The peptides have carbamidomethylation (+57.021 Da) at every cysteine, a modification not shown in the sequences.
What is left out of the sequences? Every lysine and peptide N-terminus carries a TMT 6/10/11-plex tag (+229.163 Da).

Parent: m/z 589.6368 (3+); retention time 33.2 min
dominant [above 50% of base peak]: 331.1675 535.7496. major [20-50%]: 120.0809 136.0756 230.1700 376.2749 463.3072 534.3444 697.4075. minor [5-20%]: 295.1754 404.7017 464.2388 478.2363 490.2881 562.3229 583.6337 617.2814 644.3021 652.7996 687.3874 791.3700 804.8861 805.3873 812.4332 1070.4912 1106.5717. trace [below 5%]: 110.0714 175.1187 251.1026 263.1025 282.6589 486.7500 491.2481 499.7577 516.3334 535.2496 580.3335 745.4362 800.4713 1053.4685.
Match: RCDFFDYASK
ID confidence: very strong
Also possible: none in contention
Modifications: only the fixed ones | Chemical formula: C74[13C]8H121N17[15N]2O22S | Monoisotopic mass: 1765.8863 Da | Precursor error: +1.3 ppm | Explained intensity: 83% | Backbone bonds with an ion: 7 of 9 | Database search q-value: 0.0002 | Protein: D-alanine--D-alanine ligase (ddl, A0A6P1ZBZ4) | Protein positions: 198-207 | Taxon: Oceanidesulfovibrio marinus | Order not shown by the fragments: R1-D3
Ions assigned:
m/z 376.2749: y1 +K
m/z 463.3072: y2 +S
m/z 534.3444: y3 +A
m/z 697.4075: y4 +Y
m/z 812.4332: y5 +D
m/z 1106.5717: y7 +FF
m/z 331.1675: b3^2 +RCD
m/z 404.7017: b4^2 +F
m/z 478.2363: b5^2 +F
m/z 1070.4912: b6 +D
m/z 535.7496: b6^2
m/z 617.2814: b7^2 +Y
m/z 652.7996: b8^2 +A
m/z 516.3334: y3-H2O
m/z 644.3021: b3-NH3
m/z 791.3700: b4-NH3
m/z 1053.4685: b6-NH3
m/z 583.6337: precursor-H2O^3
m/z 263.1025: internal DF
m/z 120.0809: immonium F
m/z 136.0756: immonium Y
m/z 230.1700: whole tag

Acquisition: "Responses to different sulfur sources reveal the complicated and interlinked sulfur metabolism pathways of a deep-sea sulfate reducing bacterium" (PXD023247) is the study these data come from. organism=Oceanidesulfovibrio marinus. Conditions of this sample: run type: fraction series; strain: CS1; material: cells. The sample was digested using trypsin. Fragmentation was carried out by HCD, with Q Exactive Plus as the instrument.